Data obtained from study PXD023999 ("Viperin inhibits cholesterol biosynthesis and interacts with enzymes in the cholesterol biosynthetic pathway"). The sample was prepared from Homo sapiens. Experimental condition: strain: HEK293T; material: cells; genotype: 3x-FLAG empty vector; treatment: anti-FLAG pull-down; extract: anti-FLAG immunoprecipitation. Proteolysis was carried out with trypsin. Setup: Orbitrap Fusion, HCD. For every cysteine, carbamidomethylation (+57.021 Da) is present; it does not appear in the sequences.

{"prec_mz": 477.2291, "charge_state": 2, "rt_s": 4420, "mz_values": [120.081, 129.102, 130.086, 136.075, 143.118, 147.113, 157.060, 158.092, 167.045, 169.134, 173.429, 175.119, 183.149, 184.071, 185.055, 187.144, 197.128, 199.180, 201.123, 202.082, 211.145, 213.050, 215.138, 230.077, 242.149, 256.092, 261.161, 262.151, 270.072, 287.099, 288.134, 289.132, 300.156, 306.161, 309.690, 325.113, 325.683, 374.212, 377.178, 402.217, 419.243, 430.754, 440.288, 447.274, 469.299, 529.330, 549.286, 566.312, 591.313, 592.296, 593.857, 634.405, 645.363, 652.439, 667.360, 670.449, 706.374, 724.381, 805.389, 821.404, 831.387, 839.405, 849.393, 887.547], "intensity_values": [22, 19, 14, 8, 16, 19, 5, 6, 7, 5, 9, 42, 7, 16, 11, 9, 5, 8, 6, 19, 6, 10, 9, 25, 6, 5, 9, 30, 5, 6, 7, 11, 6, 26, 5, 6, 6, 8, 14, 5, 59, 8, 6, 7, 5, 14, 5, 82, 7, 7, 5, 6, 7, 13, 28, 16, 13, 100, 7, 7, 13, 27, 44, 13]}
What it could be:
#1 NDGTFLMR, confident, 99%
Modifications: none | Calculated mass: 952.4437 Da | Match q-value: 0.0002 | Protein match: Protein O-glucosyltransferase 3 (POGLUT3, Q7Z4H8) | Position in protein: 96-103 | Precursor neutral mass: 952.444 Da | Residues the ladder does not order: none
Peak annotations: 724.381: y_6, 566.312: y_4, 419.243: y_3, 175.119: y_1, 667.360: y_5, 839.405: y_7, 306.161: y_2, 230.077: b_2, 120.081: imm(F), 202.082: a_2, 706.374: y_6-H2O, 289.132: y_2-NH3, 213.050: b_2-NH3, 261.161: int(FL), 821.404: y_7-H2O, 287.099: b_3, 158.092: y_1-NH3, 402.217: y_3-NH3, 270.072: b_3-NH3, 549.286: y_4-NH3